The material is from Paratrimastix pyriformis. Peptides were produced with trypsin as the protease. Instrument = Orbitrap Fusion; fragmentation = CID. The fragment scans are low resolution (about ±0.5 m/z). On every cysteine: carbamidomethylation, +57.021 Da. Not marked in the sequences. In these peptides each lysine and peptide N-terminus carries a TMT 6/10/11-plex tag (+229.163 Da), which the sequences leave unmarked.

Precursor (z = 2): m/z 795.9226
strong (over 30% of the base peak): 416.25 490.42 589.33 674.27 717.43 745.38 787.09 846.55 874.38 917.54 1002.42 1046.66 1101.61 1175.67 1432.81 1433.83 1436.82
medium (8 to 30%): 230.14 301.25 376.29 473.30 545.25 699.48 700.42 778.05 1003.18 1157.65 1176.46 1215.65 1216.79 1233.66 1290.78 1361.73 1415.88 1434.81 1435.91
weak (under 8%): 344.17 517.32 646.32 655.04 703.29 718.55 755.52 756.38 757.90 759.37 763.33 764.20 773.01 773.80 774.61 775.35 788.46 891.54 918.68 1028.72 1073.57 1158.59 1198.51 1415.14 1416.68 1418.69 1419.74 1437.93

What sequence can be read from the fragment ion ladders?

Precursor m/z 795.9226 at 2+ works out to 1589.831 Da neutral mass.

For the y series, read from the C-terminus and start from water plus a proton (19.018):
y1 376.29: +357.27 = K(+229.16)
y2 490.42: +114.13 = N
y3 589.33: +98.91 = V
y4 717.43: +128.10 = Q
y5 846.55: +129.12 = E
y6 917.54: +70.99 = A
y7 1046.66: +129.12 = E
y8 1175.67: +129.01 = E
y9 1290.78: +115.11 = D
Step from the final y ion to the whole peptide (MH+): 300.06 = A with the terminal +229.16

Beginning at a proton (1.007), read the b ions from the N-terminus:
b1 301.25: +300.24 = A with the terminal +229.16
b2 416.25: +115.00 = D
b3 545.25: +129.00 = E
b4 674.27: +129.02 = E
b5 745.38: +71.11 = A
b6 874.38: +129.00 = E
b7 1002.42: +128.04 = Q
b8 1101.61: +99.19 = V
b9 1215.65: +114.04 = N
From the end of the b ladder to the whole peptide (MH+, less water): 357.18 = K(+229.16)

Result: ADEEAEQVNK, 1589.830 Da (calculated).

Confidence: confident, 99%
Peak annotations: 376.29 y1+; 490.42 y2+; 589.33 y3+; 717.43 y4+; 846.55 y5+; 917.54 y6+; 1046.66 y7+; 1175.67 y8+; 1290.78 y9+; 301.25 b1+; 416.25 b2+; 545.25 b3+; 674.27 b4+; 745.38 b5+; 874.38 b6+; 1002.42 b7+; 1101.61 b8+; 1215.65 b9+; 473.30 y2-NH3+; 699.48 y4-H2O+; 700.42 y4-NH3+; 1028.72 y7-H2O+; 1157.65 y8-H2O+; 1198.51 b9-NH3+; 517.32 a3+; 646.32 a4+; 1073.57 a8+; 787.09 precursor-H2O++; 718.55 y4+ iso1; 918.68 y6+ iso1; 1216.79 b9+ iso1